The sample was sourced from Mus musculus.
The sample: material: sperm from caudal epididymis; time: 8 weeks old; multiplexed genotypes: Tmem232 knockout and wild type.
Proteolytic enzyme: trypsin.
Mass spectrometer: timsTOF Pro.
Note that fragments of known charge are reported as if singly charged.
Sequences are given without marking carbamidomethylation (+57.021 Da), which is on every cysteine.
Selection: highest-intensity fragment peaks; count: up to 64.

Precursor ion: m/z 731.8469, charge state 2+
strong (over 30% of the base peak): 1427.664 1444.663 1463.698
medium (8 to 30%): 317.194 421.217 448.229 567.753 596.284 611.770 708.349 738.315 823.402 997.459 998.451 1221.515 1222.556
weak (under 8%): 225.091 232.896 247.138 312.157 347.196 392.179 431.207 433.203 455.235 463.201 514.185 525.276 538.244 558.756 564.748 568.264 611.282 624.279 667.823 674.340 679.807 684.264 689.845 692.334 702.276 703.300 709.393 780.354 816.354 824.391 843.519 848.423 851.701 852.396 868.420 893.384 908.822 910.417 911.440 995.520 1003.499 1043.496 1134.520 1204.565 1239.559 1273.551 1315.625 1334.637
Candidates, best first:
1. QLSHSSDLYDAAR: 99%
Mods: none
Precursor error: -3.8 ppm
Explained intensity: 20%
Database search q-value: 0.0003
Measured neutral mass: 1461.679 Da
Ions assigned: y3 at 317.19 | y7 at 823.40 | y8 at 910.42 | y9 at 997.46 | y10 at 1134.52 | y11^2 at 611.28 | y12 at 1334.64 | y12^2 at 667.82 | b8 at 868.42 | y10-H2O^2 at 558.76 | b3-NH3 at 312.16 | b4-H2O at 448.23 | b7-NH3 at 738.32 | b10-H2O^2 at 564.75